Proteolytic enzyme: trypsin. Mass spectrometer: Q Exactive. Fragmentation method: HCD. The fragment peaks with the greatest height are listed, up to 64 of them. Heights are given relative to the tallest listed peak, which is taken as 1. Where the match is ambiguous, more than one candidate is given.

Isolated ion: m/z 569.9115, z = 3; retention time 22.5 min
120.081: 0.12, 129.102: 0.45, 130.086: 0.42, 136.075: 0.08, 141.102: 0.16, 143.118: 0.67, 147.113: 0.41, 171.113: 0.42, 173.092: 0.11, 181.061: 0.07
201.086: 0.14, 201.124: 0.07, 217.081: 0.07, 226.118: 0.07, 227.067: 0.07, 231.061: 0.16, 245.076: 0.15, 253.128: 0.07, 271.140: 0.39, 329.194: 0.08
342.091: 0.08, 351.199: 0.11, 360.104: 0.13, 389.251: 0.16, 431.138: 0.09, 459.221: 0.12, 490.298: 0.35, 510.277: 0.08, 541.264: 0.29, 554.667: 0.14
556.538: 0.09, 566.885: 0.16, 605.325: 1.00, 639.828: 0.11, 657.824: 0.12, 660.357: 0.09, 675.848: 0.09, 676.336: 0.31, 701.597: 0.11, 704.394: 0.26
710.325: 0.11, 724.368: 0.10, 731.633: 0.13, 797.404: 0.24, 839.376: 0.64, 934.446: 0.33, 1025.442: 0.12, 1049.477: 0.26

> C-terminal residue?
That is lysine (K).

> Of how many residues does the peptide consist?
The peptide has 14 residues.

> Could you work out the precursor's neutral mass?
With 1.00728 as the proton mass, (m/z − 1.00728) × 3 = 1706.713 Da.

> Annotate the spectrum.
y1+ = 147.113 | y2+ = 389.251 | y3+ = 490.298 | y4+ = 605.325 | y5+ = 704.394 | y7+ = 934.446 | y8+ = 1049.477 | b2+ = 171.113 | y1-H2O+ = 129.102 | y1-NH3+ = 130.086 | a2+ = 143.118 | internal-AE-CO = 173.092 | internal-AE = 201.086 | internal-DT = 217.081 | internal-ED-H2O = 227.067 | internal-DD = 231.061 | internal-ED = 245.076 | internal-EDD-H2O = 342.091 | internal-EDD = 360.104 | internal-AEDD = 431.138 | internal-DTK[+114.0429] = 459.221

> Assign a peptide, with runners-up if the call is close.
VAEDDEDDDVDTK[+114.0429]K
Conf.: almost certain, 99%